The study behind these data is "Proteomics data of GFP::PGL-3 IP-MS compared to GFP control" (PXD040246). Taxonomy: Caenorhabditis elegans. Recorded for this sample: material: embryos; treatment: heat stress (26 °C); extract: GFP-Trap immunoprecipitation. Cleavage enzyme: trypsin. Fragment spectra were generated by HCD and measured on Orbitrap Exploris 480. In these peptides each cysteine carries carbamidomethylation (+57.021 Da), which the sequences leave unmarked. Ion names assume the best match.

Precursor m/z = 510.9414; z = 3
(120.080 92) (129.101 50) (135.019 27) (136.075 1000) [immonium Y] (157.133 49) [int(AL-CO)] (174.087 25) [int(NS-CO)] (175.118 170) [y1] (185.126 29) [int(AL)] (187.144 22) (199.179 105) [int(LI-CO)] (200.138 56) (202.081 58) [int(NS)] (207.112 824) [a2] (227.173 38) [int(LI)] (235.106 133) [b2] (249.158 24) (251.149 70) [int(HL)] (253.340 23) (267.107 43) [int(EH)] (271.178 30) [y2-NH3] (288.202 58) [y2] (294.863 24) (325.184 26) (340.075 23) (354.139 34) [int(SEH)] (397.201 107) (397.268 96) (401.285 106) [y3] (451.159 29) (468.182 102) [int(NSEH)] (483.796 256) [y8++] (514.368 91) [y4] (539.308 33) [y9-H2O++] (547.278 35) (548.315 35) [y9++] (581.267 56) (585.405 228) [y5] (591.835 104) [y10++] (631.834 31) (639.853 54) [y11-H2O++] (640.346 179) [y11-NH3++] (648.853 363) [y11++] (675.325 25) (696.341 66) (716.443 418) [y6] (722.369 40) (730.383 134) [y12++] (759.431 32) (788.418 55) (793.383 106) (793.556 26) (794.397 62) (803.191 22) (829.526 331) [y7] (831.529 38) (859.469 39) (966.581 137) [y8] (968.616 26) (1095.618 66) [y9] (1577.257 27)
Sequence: AYNSEHLMALIIR 99%
Modifications: none
Formula: C68H111N19O19S
Explained intensity: 81%
Bonds covered: 12 of 12
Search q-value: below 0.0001
Observed mass: 1529.802 Da
Residues the ladder does not order: none